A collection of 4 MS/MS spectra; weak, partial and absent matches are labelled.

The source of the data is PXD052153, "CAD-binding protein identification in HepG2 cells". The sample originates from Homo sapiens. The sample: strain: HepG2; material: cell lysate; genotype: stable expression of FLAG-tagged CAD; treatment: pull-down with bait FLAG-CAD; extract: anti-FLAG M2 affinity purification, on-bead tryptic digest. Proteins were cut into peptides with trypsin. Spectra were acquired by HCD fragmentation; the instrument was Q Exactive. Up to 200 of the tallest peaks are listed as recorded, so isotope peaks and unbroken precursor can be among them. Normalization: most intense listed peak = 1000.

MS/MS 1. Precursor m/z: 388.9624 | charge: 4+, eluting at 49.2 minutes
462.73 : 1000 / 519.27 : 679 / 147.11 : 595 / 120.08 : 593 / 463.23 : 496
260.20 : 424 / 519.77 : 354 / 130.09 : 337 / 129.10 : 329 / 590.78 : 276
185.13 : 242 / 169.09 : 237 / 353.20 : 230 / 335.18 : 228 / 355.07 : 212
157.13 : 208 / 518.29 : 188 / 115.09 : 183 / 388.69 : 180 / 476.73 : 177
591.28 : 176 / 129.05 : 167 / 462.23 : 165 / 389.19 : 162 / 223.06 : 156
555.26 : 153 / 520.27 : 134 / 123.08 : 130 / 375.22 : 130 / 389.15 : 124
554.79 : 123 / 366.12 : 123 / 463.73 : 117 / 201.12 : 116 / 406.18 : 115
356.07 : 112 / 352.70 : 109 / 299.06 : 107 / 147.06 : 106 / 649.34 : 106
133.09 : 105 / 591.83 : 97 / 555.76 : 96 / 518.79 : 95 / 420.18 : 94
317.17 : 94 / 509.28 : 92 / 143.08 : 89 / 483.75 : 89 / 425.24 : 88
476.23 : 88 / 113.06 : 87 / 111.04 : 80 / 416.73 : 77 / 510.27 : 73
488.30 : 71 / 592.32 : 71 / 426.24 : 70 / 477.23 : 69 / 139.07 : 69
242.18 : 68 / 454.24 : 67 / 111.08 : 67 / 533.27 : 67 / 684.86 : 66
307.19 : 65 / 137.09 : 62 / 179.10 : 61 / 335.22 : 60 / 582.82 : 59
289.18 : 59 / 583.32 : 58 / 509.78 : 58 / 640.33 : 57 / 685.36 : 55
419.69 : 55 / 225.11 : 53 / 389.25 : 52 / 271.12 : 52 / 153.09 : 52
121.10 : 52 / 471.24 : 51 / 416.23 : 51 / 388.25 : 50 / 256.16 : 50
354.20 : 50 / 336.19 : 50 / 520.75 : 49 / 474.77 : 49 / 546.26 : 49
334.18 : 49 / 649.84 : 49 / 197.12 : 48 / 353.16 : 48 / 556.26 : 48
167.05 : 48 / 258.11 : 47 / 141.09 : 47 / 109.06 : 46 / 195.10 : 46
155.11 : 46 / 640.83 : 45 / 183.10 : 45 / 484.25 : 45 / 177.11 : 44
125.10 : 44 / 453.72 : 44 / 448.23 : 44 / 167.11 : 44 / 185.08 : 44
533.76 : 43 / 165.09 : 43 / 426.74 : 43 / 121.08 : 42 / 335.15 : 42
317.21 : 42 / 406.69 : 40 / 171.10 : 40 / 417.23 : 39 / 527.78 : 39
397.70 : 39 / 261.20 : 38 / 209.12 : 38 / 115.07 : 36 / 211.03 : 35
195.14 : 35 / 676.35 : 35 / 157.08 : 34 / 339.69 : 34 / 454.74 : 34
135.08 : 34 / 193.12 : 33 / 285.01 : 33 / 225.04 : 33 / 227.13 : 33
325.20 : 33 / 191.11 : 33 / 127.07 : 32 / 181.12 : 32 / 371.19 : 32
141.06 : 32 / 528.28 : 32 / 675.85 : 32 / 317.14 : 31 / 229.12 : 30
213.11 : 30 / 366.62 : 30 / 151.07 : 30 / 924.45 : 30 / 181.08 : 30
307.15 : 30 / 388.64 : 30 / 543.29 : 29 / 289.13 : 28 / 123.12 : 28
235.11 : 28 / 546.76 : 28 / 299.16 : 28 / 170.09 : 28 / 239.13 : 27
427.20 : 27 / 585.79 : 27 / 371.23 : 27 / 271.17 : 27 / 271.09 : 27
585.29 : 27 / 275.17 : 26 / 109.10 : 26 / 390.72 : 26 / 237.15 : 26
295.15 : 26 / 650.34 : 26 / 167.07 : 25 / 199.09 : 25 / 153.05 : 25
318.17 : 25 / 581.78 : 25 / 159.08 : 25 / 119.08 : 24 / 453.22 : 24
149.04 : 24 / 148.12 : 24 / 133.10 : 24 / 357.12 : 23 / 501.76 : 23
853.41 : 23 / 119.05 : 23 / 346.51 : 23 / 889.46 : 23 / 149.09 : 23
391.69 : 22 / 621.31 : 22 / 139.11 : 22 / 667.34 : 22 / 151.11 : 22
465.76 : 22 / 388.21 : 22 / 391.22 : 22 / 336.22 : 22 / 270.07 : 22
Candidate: not identified

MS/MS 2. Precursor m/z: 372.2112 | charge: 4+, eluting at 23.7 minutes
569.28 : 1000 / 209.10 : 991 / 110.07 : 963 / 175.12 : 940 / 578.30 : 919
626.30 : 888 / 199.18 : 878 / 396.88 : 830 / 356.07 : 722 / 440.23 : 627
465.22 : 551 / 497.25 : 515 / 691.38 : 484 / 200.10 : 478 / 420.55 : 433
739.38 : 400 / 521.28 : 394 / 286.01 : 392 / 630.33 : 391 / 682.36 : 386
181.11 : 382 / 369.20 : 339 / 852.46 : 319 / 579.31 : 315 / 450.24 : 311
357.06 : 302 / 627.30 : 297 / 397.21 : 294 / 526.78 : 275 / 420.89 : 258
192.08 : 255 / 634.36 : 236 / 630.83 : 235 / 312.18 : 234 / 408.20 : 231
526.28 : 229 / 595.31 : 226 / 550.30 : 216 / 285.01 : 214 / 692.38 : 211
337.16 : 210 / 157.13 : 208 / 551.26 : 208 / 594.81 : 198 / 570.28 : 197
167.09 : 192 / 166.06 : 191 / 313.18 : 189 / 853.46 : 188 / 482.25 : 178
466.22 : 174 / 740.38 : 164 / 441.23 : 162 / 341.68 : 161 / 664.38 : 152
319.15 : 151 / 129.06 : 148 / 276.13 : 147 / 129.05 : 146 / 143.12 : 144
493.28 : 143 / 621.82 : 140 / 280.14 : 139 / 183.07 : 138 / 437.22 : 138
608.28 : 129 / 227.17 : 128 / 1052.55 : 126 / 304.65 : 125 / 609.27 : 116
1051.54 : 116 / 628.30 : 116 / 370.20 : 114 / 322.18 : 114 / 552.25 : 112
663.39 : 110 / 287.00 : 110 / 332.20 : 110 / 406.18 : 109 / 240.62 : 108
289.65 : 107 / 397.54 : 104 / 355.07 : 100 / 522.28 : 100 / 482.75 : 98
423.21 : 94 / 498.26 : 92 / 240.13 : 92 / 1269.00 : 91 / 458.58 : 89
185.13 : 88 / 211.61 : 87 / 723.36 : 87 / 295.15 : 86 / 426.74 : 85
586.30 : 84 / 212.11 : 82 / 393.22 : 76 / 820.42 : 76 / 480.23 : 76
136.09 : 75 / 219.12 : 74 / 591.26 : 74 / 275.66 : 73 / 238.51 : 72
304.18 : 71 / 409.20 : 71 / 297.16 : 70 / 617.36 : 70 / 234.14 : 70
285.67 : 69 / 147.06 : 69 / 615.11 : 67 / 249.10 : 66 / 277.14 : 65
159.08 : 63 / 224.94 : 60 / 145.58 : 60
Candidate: IIAHAQLLEQH(+57.02)R
Match probability: 0.40
Could also be: IIAHAQLLE(+57.02)QHR (0.25); IIAH(+57.02)AQLLEQHR (0.05)
Interpreted peaks (best match): 175.12 (y1+), 369.20 (y2+), 497.25 (y3+), 626.30 (y4+), 739.38 (y5+), 852.46 (y6+), 426.74 (y6++), 1051.54 (y8+), 526.28 (y8++), 594.81 (y9++), 396.88 (y9+++), 630.33 (y10++), 420.55 (y10+++), 227.17 (b2+), 634.36 (b6+), 480.23 (y3-NH3+), 240.62 (y3-NH3++), 608.28 (y4-H2O+), 609.27 (y4-NH3+), 304.65 (y4-H2O++), 482.25 (y7-NH3++), 586.30 (y9-NH3++), 621.82 (y10-NH3++), 550.30 (b10-H2O++), 199.18 (a2+), 280.14 (int. AHA), 313.18 (int. AQL), 322.18 (int. IAH), 337.16 (int. HAQ), 393.22 (int. IAHA), 408.20 (int. AHAQ), 450.24 (int. HAQL), 110.07 (imm. H), 370.20 (y2+ 13C), 397.21 (y9+++ 13C), 397.54 (y9+++ 13C2), 409.20 (int. AHAQ 13C), 420.89 (y10+++ 13C), 498.26 (y3+ 13C), 526.78 (y8++ 13C), 595.31 (y9++ 13C), 627.30 (y4+ 13C), 628.30 (y4+ 13C2), 630.83 (y10++ 13C), 740.38 (y5+ 13C), 1052.55 (y8+ 13C)

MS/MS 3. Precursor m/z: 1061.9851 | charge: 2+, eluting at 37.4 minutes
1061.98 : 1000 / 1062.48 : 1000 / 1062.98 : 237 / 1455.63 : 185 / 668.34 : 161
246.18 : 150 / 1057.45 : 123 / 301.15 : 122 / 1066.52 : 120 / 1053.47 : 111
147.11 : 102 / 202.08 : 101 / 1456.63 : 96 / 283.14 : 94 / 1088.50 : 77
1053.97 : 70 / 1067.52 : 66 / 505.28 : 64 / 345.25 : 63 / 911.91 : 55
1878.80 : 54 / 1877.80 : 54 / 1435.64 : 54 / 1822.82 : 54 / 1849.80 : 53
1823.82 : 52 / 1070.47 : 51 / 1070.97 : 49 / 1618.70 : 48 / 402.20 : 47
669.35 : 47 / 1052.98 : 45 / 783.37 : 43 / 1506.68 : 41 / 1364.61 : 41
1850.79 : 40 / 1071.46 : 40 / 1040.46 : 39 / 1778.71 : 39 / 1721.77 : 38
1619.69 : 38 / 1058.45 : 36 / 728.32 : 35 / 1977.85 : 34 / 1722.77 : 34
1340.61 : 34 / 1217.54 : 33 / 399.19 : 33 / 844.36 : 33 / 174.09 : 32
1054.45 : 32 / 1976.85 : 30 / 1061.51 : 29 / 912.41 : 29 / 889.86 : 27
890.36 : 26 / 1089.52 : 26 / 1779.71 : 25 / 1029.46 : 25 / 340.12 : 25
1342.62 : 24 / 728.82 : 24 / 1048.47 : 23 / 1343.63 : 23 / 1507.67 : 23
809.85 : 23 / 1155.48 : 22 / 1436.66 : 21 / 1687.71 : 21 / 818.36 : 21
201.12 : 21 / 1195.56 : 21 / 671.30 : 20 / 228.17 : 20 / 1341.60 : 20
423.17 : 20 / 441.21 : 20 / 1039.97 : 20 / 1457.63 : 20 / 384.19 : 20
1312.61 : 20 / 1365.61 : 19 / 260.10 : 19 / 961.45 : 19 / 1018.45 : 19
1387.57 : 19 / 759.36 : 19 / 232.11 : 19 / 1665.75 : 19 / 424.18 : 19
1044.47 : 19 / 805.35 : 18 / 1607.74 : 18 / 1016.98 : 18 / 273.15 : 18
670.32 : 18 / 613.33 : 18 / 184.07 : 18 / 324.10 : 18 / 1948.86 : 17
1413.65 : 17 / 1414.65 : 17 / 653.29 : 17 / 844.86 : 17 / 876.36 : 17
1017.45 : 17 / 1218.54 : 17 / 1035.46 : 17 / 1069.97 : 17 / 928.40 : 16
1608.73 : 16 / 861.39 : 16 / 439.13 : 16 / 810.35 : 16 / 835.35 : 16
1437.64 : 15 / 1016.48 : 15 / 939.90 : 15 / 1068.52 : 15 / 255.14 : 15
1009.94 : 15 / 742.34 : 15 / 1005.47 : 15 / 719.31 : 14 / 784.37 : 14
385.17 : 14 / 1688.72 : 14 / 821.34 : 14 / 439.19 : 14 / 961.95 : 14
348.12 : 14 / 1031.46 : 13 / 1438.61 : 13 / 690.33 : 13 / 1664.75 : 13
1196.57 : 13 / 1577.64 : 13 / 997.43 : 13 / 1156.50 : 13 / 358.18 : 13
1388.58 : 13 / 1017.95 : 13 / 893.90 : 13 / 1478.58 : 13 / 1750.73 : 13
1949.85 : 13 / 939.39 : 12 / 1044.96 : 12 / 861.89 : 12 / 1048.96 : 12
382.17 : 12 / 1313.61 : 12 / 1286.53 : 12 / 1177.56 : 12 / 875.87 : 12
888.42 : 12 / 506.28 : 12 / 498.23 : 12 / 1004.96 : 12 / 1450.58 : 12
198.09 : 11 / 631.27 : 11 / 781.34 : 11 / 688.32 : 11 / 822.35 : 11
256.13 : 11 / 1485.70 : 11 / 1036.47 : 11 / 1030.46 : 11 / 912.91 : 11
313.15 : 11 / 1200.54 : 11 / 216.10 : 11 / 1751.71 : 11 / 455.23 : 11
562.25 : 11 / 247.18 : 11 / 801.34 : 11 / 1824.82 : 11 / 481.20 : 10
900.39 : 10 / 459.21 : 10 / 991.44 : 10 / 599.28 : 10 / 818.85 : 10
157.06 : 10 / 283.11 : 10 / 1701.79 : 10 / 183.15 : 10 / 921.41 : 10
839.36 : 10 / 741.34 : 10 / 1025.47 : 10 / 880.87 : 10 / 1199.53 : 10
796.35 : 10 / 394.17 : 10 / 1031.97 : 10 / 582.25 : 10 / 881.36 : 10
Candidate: NSVTGGTAAFEPSVDYC(+57.02)VVK plus a sodium ion in place of a proton (+21.982 Da), site not determined
Match probability: 0.90
Could also be: none found
Interpreted peaks: 147.11 (y1+), 246.18 (y2+), 345.25 (y3+), 505.28 (y4+), 668.34 (y5+), 783.37 (y6+), 1066.52 (y9+), 1217.54 (y10+), 1364.61 (y11+), 1435.64 (y12+), 1506.68 (y13+), 1607.74 (y14+), 1664.75 (y15+), 1721.77 (y16+), 861.39 (y16++), 1822.82 (y17+), 911.91 (y17++), 961.45 (y18++), 1004.96 (y19++), 202.08 (b2+), 301.15 (b3+), 402.20 (b4+), 459.21 (b5+), 688.32 (b8+), 759.36 (b9+), 1057.45 (b11+), 1340.61 (b14+), 1455.63 (b15+), 1618.70 (b16+), 1778.71 (b17+), 1877.80 (b18+), 1976.85 (b19+), 228.17 (y2-H2O+), 1199.53 (y10-H2O+), 184.07 (b2-H2O+), 283.14 (b3-H2O+), 384.19 (b4-H2O+), 385.17 (b4-NH3+), 441.21 (b5-H2O+), 498.23 (b6-H2O+), 599.28 (b7-H2O+), 671.30 (b8-NH3+), 888.42 (b10-H2O+), 1438.61 (b15-NH3+), 174.09 (a2+), 273.15 (a3+), 1029.46 (a11+), 1312.61 (a14+), 1750.73 (a17+), 1849.80 (a18+), 1948.86 (a19+), 1052.98 (parent-H2O++), 1053.47 (parent-NH3++), 1061.98 (parent++), 198.09 (int. TGG-H2O), 201.12 (int. VT), 216.10 (int. TGG), 232.11 (int. C(+57.02)V-CO), 260.10 (int. C(+57.02)V), 324.10 (int. YC(+57.02)), 399.19 (int. PSVD), 423.17 (int. YC(+57.02)V), 439.13 (int. DYC(+57.02)), 562.25 (int. PSVDY), 247.18 (y2+ 13C), 506.28 (y4+ 13C), 669.35 (y5+ 13C), 784.37 (y6+ 13C), 861.89 (y16++ 13C), 961.95 (y18++ 13C), 1030.46 (a11+ 13C), 1031.46 (a11+ 13C2), 1053.97 (parent-NH3++ 13C), 1058.45 (b11+ 13C), 1062.48 (parent++ 13C), 1062.98 (parent++ 13C2), 1067.52 (y9+ 13C), 1068.52 (y9+ 13C2), 1200.54 (y10-H2O+ 13C), 1218.54 (y10+ 13C), 1313.61 (a14+ 13C), 1365.61 (y11+ 13C), 1456.63 (b15+ 13C), 1457.63 (b15+ 13C2), 1507.67 (y13+ 13C), 1608.73 (y14+ 13C), 1619.69 (b16+ 13C), 1665.75 (y15+ 13C), 1722.77 (y16+ 13C), 1779.71 (b17+ 13C), 1823.82 (y17+ 13C), 1824.82 (y17+ 13C2), 1850.79 (a18+ 13C), 1878.80 (b18+ 13C), 1949.85 (a19+ 13C), 1977.85 (b19+ 13C)

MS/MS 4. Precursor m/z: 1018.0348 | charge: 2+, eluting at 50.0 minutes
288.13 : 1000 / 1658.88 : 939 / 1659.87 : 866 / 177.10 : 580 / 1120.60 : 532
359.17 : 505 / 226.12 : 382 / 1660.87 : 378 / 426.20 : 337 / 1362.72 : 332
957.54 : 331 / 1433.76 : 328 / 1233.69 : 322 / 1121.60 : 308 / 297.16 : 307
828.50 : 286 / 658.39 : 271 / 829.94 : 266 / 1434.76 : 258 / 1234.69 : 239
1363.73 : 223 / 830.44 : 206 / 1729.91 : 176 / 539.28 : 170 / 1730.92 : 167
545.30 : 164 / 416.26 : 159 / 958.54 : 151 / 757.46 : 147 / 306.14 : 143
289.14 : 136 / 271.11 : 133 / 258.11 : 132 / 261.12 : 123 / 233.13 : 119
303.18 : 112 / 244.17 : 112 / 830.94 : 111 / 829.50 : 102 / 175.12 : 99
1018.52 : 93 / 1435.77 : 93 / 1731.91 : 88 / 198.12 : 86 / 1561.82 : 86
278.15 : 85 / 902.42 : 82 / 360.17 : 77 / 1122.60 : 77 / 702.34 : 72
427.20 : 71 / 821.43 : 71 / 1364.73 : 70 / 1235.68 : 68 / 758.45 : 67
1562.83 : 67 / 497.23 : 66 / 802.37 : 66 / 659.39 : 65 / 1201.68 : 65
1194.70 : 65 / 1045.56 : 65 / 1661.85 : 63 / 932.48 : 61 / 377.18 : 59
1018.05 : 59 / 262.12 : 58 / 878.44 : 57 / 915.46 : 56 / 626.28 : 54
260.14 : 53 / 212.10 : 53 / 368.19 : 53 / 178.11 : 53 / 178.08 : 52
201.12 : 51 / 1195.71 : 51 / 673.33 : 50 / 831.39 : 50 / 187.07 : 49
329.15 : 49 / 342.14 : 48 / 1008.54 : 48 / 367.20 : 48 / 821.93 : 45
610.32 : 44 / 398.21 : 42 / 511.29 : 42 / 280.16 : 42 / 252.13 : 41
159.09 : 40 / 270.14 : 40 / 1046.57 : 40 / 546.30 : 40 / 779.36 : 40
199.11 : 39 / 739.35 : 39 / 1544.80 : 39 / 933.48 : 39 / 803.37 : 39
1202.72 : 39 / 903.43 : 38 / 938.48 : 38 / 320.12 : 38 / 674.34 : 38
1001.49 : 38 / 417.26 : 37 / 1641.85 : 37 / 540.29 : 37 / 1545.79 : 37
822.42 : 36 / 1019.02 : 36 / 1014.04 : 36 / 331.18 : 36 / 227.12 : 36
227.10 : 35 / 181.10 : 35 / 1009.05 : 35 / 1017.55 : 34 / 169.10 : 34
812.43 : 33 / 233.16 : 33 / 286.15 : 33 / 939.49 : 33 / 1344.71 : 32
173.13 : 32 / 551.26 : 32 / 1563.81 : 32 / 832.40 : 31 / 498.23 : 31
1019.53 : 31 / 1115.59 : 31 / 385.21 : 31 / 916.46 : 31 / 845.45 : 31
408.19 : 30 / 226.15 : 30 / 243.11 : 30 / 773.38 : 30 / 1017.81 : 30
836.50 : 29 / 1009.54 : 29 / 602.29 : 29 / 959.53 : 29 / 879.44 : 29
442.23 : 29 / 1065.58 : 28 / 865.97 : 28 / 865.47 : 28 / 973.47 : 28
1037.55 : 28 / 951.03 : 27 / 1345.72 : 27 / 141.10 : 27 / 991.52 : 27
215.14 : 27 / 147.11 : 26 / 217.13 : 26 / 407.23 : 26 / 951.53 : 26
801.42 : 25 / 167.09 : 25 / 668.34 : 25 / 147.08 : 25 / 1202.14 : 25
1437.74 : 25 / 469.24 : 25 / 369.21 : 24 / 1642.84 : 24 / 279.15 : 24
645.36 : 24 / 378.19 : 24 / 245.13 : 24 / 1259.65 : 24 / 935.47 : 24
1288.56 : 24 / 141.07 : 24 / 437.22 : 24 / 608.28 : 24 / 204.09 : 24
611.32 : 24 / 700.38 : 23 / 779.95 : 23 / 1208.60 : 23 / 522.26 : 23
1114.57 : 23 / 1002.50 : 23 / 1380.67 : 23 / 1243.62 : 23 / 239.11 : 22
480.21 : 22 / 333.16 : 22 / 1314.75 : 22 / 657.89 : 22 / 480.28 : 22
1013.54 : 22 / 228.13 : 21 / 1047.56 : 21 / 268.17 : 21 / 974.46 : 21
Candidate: (+57.02)-FTAPQAELYEAVLEIQR
Match probability: 0.70
Could also be: none found
Interpreted peaks: 175.12 (y1+), 303.18 (y2+), 416.26 (y3+), 545.30 (y4+), 658.39 (y5+), 757.46 (y6+), 828.50 (y7+), 957.54 (y8+), 1120.60 (y9+), 1233.69 (y10+), 1362.72 (y11+), 1433.76 (y12+), 1561.82 (y13+), 1658.88 (y14+), 829.94 (y14++), 1729.91 (y15+), 865.47 (y15++), 306.14 (b2+), 377.18 (b3+), 602.29 (b5+), 673.33 (b6+), 802.37 (b7+), 915.46 (b8+), 286.15 (y2-NH3+), 1344.71 (y11-H2O+), 1544.80 (y13-NH3+), 1641.85 (y14-NH3+), 821.43 (y14-NH3++), 288.13 (b2-H2O+), 359.17 (b3-H2O+), 177.10 (a1+), 278.15 (a2+), 141.10 (int. AP-CO), 169.10 (int. AP), 198.12 (int. PQ-CO), 226.12 (int. PQ), 252.13 (int. TAP-H2O), 270.14 (int. TAP), 297.16 (int. APQ), 329.15 (int. QAE), 368.19 (int. APQA), 398.21 (int. TAPQ), 426.20 (int. PQAE), 442.23 (int. QAEL), 539.28 (int. PQAEL), 702.34 (int. PQAELY), 178.11 (a1+ 13C), 227.12 (int. PQ 13C), 289.14 (b2-H2O+ 13C), 360.17 (b3-H2O+ 13C), 378.19 (b3+ 13C), 417.26 (y3+ 13C), 427.20 (int. PQAE 13C), 546.30 (y4+ 13C), 659.39 (y5+ 13C), 674.34 (b6+ 13C), 803.37 (b7+ 13C), 821.93 (y14-NH3++ 13C), 829.50 (y7+ 13C), 830.44 (y14++ 13C), 830.94 (y14++ 13C2), 865.97 (y15++ 13C), 916.46 (b8+ 13C), 958.54 (y8+ 13C), 1121.60 (y9+ 13C), 1122.60 (y9+ 13C2), 1234.69 (y10+ 13C), 1235.68 (y10+ 13C2), 1363.73 (y11+ 13C), 1364.73 (y11+ 13C2), 1434.76 (y12+ 13C), 1435.77 (y12+ 13C2), 1545.79 (y13-NH3+ 13C), 1562.83 (y13+ 13C), 1659.87 (y14+ 13C), 1660.87 (y14+ 13C2), 1730.92 (y15+ 13C), 1731.91 (y15+ 13C2)